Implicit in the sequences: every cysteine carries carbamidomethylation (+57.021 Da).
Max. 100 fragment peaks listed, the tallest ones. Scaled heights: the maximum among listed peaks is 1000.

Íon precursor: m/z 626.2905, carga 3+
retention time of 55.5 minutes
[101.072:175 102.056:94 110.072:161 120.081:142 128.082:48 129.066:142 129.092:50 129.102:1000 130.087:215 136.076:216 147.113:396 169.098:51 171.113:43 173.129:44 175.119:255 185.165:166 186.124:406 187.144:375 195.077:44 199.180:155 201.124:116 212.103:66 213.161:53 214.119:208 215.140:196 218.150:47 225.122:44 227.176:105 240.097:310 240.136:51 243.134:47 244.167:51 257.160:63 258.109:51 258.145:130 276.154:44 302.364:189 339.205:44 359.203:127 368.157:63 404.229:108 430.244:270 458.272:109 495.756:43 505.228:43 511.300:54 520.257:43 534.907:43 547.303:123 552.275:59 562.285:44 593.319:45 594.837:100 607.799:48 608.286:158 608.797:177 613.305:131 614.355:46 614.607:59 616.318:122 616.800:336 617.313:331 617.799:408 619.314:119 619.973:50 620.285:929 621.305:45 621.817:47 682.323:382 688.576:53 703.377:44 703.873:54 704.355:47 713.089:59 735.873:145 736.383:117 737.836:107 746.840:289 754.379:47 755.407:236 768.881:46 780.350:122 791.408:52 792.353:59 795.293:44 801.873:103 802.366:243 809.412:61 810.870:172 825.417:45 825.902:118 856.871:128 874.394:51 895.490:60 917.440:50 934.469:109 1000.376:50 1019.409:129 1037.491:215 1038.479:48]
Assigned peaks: 147.113 y(1)+ +K, 276.154 y(2)+ +E, 430.244 y(6)++, 552.275 y(8)++ +ED, 616.800 y(9)++ +E, 682.323 y(10)++ +M, 746.840 y(11)++ +E, 810.870 y(12)++ +Q, 129.102 y(1)-H2O+, 130.087 y(1)-NH3+, 258.145 y(2)-H2O+, 607.799 y(9)-H2O++, 608.286 y(9)-NH3++, 737.836 y(11)-H2O++, 801.873 y(12)-H2O++, 240.097 b(2)-NH3+, 368.157 b(3)-NH3+, 1000.376 b(8)-H2O+, 792.353 b(12)-H2O++, 856.871 b(13)-H2O++, 101.072 a(1)+, 620.285 precursor-H2O+++, 102.056 Imm-E
Rank 1: QQQEMEEDQRWLEK - very strong
Formula: C78H121N23O29S | Theoretical neutral mass: 1875.8421 Da | Matched intensity: 40% | Backbone bonds with an ion: 8 of 13 | Neutral mass: 1875.850 Da

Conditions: The sample originates from Homo sapiens. Sample details: material: cultured breast cancer cells. Proteolytic enzyme: trypsin. Dissociation method: HCD.